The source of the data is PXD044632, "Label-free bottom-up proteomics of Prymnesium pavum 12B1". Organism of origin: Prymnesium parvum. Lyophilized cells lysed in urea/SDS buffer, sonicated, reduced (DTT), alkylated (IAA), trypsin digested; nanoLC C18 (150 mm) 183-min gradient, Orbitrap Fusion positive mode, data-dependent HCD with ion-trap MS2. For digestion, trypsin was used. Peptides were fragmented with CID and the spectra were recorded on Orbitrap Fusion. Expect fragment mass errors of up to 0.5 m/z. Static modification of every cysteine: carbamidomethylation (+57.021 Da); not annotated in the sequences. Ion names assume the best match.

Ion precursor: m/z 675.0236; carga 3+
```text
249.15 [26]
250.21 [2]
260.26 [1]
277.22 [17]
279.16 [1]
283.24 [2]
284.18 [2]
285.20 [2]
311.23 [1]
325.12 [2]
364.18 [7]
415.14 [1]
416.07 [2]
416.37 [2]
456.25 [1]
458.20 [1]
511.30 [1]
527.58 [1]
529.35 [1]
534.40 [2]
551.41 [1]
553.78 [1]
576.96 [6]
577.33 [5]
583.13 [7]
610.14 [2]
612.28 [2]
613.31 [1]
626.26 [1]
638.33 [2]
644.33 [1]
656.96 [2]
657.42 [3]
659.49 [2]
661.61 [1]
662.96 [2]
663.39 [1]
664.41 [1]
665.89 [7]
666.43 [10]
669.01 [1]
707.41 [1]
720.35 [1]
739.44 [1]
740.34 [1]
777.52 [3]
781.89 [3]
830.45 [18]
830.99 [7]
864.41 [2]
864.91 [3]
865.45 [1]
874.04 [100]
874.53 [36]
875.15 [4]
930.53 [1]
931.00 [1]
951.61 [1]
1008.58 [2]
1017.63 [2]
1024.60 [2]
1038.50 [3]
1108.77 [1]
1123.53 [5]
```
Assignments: {"y10": 1123.53, "y14++": 781.89, "y15++ +P": 830.45, "y16++ +S": 874.04, "y16+++": 583.13, "b2 +YI": 277.22, "b3 +S": 364.18, "y16-H2O++": 864.91, "a2": 249.15}
Putative peptide: YISPPLTQHEANILMAPK
Assignment confidence: 0.90
Alternatives: -
Elemental formula: C92H147N23O26S
Monoisotopic mass: 2022.0608 Da
Precursor mass error: -5.9 ppm
Backbone bonds with an ion: 4 of 17
Protein: Uncharacterized protein (AB1Y20_021734, A0AB34JN27)
Protein positions: 506-523
Observed mass: 2022.049 Da
Residues whose order the peaks leave open: Y1-I2, P5-Q8, H9-K18